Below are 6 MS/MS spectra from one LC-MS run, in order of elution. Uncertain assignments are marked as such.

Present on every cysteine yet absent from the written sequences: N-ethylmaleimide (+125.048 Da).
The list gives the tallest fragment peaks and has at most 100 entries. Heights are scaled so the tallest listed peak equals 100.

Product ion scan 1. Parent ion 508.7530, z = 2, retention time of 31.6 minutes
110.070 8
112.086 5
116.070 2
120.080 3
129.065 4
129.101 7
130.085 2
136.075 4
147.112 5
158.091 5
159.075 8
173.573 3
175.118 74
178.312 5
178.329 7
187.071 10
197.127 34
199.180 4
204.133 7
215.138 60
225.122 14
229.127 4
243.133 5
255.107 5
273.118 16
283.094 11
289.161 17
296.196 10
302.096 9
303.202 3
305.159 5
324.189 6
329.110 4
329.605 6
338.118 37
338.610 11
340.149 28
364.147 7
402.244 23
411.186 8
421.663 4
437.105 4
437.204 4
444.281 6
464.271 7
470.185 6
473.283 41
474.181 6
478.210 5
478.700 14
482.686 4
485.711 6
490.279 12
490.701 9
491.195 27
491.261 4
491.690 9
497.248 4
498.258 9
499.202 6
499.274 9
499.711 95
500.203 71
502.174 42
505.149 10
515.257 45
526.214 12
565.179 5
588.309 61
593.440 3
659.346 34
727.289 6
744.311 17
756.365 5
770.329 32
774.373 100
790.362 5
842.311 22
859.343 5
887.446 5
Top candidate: EIDADAINR
Estimated confidence: 99%
Lower-ranked matches: none
Peak assignments: 774.373 = y_7, 175.118 = y_1, 588.309 = y_5, 215.138 = a_2, 473.283 = y_4, 659.346 = y_6, 340.149 = b_3-18, 402.244 = y_3, 289.161 = y_2, 225.122 = b_2-18, 526.214 = b_5-18, 302.096 = int(DAD), 411.186 = b_4-18, 243.133 = b_2, 158.091 = y_1-17, 756.365 = y_7-18, 887.446 = y_8, 112.086 = imm. R-17

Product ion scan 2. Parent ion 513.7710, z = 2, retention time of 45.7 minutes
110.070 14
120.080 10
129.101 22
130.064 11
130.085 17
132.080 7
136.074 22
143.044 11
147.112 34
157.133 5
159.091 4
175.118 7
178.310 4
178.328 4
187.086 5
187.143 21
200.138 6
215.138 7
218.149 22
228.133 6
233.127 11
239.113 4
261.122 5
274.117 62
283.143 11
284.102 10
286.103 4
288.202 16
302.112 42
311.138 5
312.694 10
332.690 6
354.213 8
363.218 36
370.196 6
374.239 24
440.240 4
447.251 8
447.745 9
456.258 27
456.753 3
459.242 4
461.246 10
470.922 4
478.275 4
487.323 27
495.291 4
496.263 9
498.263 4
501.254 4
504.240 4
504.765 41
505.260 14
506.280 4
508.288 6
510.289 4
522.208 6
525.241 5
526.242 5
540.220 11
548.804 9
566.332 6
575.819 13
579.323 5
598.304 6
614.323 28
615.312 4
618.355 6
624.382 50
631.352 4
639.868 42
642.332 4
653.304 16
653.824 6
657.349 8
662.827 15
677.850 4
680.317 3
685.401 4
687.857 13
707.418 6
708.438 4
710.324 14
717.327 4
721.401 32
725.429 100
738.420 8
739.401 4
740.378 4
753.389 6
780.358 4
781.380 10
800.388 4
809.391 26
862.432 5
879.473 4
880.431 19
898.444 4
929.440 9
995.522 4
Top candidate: DWTHLGVAK
Estimated confidence: 99%
Lower-ranked matches: none
Peak assignments: 725.429 = y_7, 274.117 = a_2, 624.382 = y_6, 302.112 = b_2, 504.765 = precursor-18^2, 363.218 = y_7^2, 147.112 = y_1, 487.323 = y_5, 456.258 = y_8^2, 809.391 = b_7, 374.239 = y_4, 129.101 = y_1-18, 218.149 = y_2, 880.431 = b_8, 130.085 = y_1-17, 653.304 = b_5, 110.070 = imm. H, 505.260 = precursor-17^2, 710.324 = b_6, 540.220 = b_4, 284.102 = b_2-18, 312.694 = y_6^2, 447.745 = y_8-17^2, 354.213 = y_7-18^2, 447.251 = y_8-18^2, 707.418 = y_7-18, 200.138 = y_2-18, 228.133 = int(GVA), 522.208 = b_4-18, 159.091 = imm. W, 239.113 = int(TH)

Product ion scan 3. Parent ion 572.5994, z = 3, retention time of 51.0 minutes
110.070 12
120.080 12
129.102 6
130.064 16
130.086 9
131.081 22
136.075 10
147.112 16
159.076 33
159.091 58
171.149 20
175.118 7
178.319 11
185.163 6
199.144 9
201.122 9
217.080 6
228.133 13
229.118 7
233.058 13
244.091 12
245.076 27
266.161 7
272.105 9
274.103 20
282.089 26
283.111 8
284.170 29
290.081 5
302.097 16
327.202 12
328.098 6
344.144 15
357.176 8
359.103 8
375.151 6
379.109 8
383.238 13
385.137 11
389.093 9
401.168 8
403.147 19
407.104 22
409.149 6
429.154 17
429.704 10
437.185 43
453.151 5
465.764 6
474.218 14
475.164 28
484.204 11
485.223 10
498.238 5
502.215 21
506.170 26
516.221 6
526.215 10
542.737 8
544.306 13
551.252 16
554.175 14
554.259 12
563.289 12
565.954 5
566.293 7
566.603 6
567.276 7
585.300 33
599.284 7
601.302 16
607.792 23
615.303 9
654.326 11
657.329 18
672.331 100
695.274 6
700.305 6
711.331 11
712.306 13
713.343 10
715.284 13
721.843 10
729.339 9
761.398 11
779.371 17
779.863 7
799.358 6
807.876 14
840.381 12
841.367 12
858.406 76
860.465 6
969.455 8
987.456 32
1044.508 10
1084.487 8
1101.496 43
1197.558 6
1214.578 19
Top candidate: TGDEVLNEWSSDVHK
Estimated confidence: 99%
Lower-ranked matches: none
Peak assignments: 672.331 = y_6, 858.406 = y_7, 159.091 = imm. W, 1101.496 = y_9, 585.300 = y_5, 159.076 = b_2, 987.456 = y_8, 284.170 = y_2, 245.076 = int(DE), 607.792 = y_10^2, 131.081 = a_2, 502.215 = b_5, 274.103 = b_3, 403.147 = b_4, 1214.578 = y_10, 657.329 = y_11^2, 779.371 = y_13^2, 147.112 = y_1, 302.097 = int(GDE), 551.252 = y_9^2, 344.144 = int(DEV), 474.218 = a_5, 807.876 = y_14^2, 712.306 = b_7-17, 383.238 = y_3, 228.133 = int(LN), 840.381 = b_8-18, 327.202 = int(VLN), 244.091 = int(NE), 110.070 = imm. H, 841.367 = b_8-17, 711.331 = b_7-18, 385.137 = b_4-18, 654.326 = y_6-18, 484.204 = b_5-18, 721.843 = y_12^2, 485.223 = y_8-18^2, 713.343 = y_12-17^2, 429.704 = y_7^2, 729.339 = b_7, 615.303 = b_6, 201.122 = int(EV-28), 130.086 = y_1-17, 969.455 = y_8-18, 542.737 = y_9-17^2, 401.168 = int(GDEV), 357.176 = int(LNE), 1084.487 = y_9-17, 599.284 = y_10-17^2, 266.161 = y_2-18, 229.118 = int(EV), 217.080 = int(DE-28), 1197.558 = y_10-17, 375.151 = a_4, 129.102 = y_1-18, 799.358 = y_14-17^2, 566.603 = precursor-18^3

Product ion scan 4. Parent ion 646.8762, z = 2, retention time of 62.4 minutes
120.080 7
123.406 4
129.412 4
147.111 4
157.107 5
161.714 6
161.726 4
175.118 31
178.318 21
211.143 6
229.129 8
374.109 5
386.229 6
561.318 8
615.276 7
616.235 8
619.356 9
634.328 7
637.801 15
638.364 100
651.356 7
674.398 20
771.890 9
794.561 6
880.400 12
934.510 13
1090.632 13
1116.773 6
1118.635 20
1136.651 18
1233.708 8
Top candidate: RAYLGLPYLAR
Estimated confidence: 99%
Lower-ranked matches: none
Peak assignments: 638.364 = precursor-17^2, 175.118 = y_1, 1118.635 = b_10, 674.398 = b_6, 1136.651 = y_10, 934.510 = b_8, 619.356 = y_5, 229.129 = y_2-17, 561.318 = b_5, 211.143 = int(LP), 386.229 = b_7^2, 157.107 = y_1-18

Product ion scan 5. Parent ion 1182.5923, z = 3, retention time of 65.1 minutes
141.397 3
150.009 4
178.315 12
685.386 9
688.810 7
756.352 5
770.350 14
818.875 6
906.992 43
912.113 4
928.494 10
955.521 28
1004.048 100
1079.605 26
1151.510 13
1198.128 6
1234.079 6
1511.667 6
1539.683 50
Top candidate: YPNPTHDTPQPQYPPPPPSAGVQPPSLPAQLEK
Estimated confidence: 60%
Lower-ranked matches: none
Peak assignments: 1004.048 = y_20^2, 1539.683 = b_13, 906.992 = y_18^2, 955.521 = y_19^2, 1079.605 = y_10, 770.350 = b_13^2, 1151.510 = b_10, 685.386 = y_6, 688.810 = b_12^2, 1234.079 = b_23^2, 1198.128 = y_23^2, 818.875 = b_14^2

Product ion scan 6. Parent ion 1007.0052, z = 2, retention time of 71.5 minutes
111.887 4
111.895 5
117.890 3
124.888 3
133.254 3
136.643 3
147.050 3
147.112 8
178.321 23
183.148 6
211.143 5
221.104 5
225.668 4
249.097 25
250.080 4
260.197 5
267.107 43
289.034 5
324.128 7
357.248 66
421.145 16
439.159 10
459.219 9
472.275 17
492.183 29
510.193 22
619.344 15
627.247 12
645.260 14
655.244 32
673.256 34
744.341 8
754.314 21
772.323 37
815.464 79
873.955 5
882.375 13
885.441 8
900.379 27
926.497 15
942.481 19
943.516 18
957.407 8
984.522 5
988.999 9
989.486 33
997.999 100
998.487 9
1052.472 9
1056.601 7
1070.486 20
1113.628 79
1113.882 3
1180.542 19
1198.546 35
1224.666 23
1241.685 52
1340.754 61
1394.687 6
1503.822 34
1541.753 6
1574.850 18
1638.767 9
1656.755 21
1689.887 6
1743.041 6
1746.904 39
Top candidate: EHGDAYVQGIQPVFDPLK
Estimated confidence: 99%
Lower-ranked matches: none
Peak assignments: 997.999 = precursor-18^2, 815.464 = y_7, 1113.628 = y_10, 357.248 = y_3, 1340.754 = y_12, 1241.685 = y_11, 267.107 = b_2, 1746.904 = y_16, 772.323 = b_7, 1198.546 = b_11, 673.256 = b_6, 1503.822 = y_13, 655.244 = b_6-18, 492.183 = b_5-18, 900.379 = b_8, 249.097 = b_2-18, 1224.666 = y_11-17, 510.193 = b_5, 1656.755 = b_15, 754.314 = b_7-18, 1070.486 = b_10, 1180.542 = b_11-18, 942.481 = y_17^2, 943.516 = y_8, 1574.850 = y_14, 472.275 = y_4, 421.145 = b_4-18, 926.497 = y_8-17, 619.344 = y_5, 645.260 = a_6, 882.375 = b_8-18, 439.159 = b_4, 1052.472 = b_10-18, 459.219 = int(PVFD), 998.487 = precursor-17^2, 1638.767 = b_15-18, 147.112 = y_1, 957.407 = b_9, 324.128 = b_3, 1056.601 = y_9, 1689.887 = y_15, 183.148 = int(PL-28), 260.197 = y_2, 873.955 = y_16^2, 211.143 = int(PL)

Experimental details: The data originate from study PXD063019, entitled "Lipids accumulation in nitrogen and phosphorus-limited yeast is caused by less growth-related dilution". Species in the dataset: Yarrowia lipolytica and Rhodotorula toruloides. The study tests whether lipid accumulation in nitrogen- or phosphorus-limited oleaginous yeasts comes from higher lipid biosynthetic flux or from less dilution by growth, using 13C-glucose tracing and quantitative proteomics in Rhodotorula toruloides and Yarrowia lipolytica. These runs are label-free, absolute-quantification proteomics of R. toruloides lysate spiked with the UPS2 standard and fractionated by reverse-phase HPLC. Experimental condition: strain: IFO0880; material: cells; method: label-free data-dependent acquisition, Orbitrap Fusion Lumos. The digestion used trypsin. Fragmentation by HCD.